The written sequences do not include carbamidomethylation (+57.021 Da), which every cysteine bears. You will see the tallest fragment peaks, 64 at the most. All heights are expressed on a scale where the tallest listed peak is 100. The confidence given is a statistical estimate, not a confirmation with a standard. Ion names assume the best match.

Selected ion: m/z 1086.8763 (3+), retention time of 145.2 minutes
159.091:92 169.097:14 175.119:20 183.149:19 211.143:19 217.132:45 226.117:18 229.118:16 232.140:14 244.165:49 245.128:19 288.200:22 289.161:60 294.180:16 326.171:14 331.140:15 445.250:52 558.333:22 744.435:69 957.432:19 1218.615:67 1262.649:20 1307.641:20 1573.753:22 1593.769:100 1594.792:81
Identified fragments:
imm(W)	159.091
y1	175.119
internal-PI-CO	183.149
internal-PI	211.143
internal-PF-CO	217.132
b2	229.118
y2	232.140
internal-PF	245.128
y3	289.161
internal-PID	326.171
y5	445.250
y6	558.333
y8	744.435
y13	1218.615
b12-H2O	1262.649
y16	1593.769
Peptide call: EVLNGLLDTPIDAAGWPFMSCGAVSVLGVGGR (confidence 0.90)
Modified residues: only the fixed ones | Calculated monoisotopic mass: 3257.6213 Da | Intensity explained: 70% | Backbone bonds with an ion: 9 of 31 | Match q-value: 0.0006 | Source protein: Sarcosine oxidase, alpha subunit family (SPO1746, Q5LSM1) | Protein's organism: Ruegeria pomeroyi | Precursor neutral mass: 3257.607 Da

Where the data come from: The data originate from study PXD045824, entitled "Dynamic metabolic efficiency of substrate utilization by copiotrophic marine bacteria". Species in the dataset: Alteromonas macleodii and Ruegeria pomeroyi DSS-3. Experimental condition: strain: DSS-3; material: cells; medium: acetate. Proteolysis was carried out with trypsin. Note that the instrument was Orbitrap Fusion.